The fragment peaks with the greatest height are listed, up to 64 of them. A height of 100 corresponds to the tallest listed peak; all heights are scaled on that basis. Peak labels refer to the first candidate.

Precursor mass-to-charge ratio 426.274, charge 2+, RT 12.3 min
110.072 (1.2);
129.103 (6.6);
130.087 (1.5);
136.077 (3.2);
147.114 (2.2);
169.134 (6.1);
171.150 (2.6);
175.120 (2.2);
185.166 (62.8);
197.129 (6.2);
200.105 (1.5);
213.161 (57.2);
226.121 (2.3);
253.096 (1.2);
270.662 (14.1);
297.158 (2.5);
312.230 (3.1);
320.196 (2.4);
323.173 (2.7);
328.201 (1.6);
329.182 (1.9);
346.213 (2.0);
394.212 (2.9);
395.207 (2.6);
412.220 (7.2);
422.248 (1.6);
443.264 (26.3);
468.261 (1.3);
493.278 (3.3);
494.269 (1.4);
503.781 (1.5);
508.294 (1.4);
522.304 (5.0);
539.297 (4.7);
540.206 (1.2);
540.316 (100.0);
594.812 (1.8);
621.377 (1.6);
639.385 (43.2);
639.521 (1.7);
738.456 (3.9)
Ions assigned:
y1	147.114
y3	346.213
y4	443.264
y5	540.316
y5 2+	270.662
y6	639.385
y6 2+	320.196
y7	738.456
b2	213.161
b3	312.230
y1-H2O	129.103
y1-NH3	130.087
y3-H2O	328.201
y3-NH3	329.182
a2	185.166
internal VP-CO	169.134
internal VP	197.129
internal QA	200.105
internal PQ	226.121
internal PQA	297.158
internal PPQ	323.173
internal PPQA	394.212
Best candidate: LVVPPQAK 0.99
Share of listed intensity explained: 88%
Bond coverage: 6 of 7
Source protein: Fructose-1,6-bisphosphatase (glpX, A0A4P6HK95)
Position in protein: 127-134
Observed mass: 850.533 Da
Order taken from the database: Q6-A7

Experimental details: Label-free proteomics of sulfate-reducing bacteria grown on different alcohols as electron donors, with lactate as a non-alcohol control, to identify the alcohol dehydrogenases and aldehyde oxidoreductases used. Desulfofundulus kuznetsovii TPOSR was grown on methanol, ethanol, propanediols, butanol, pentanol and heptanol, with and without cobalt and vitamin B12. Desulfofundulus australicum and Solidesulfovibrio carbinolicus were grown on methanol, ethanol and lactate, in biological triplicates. Sample conditions: material: cells; genotype: wild type; treatment: electron donor: ethanol; dose: 20 mM; medium: sulfate basal medium with cobalt and vitamin B12; time: mid-exponential phase. The proteins underwent trypsin digestion. Acquired on Orbitrap Exploris 480 with HCD.